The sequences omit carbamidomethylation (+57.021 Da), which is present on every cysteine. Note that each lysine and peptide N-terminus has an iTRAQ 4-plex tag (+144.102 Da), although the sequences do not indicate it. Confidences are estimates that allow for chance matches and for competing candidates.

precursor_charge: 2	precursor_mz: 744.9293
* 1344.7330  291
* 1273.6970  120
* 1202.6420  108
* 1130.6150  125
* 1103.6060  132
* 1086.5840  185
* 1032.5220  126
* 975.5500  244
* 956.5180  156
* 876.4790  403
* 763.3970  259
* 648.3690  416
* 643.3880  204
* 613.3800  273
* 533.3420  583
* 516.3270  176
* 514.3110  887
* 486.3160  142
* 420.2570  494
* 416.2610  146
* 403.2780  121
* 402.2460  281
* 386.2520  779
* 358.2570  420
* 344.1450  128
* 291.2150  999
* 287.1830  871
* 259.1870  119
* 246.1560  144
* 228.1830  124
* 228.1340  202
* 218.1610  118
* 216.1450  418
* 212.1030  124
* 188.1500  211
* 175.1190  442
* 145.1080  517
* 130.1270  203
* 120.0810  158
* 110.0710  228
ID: AAVQVLDDIEK
Match confidence: almost certain, 99%
Theoretical neutral mass: 1487.8439 Da | Intensity explained: 76% | Cleavages seen: 10 of 10 | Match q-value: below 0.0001 | Protein: Methylmalonyl-CoA mutase, mitochondrial (Mmut, P16332) | Species: Mus musculus | Neutral mass: 1487.844 Da
Peak identities: y1+ (291.22), b4+ (514.31), b2+ (287.18), b3+ (386.25), y3+ (533.34), intact tag (145.11), y2+ (420.26), a3+ (358.26), b1+ (216.15), y4+ (648.37), y6+ (876.48), y2-H2O+ (402.25), b5+ (613.38), y5+ (763.40), y7+ (975.55), a1+ (188.15), int(VQ) (228.13), y8-NH3+ (1086.58), b8+ (956.52), a4+ (486.32), y8+ (1103.61), int(LDD) (344.15), a2+ (259.19)

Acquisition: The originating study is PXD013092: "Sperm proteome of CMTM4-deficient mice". The sample analysed here came from Mus musculus. The sample: material: sperm; itraq mix: Cmtm4 knockout and wild type. Proteolysis: trypsin. Tandem mass spectra were obtained on Q Exactive.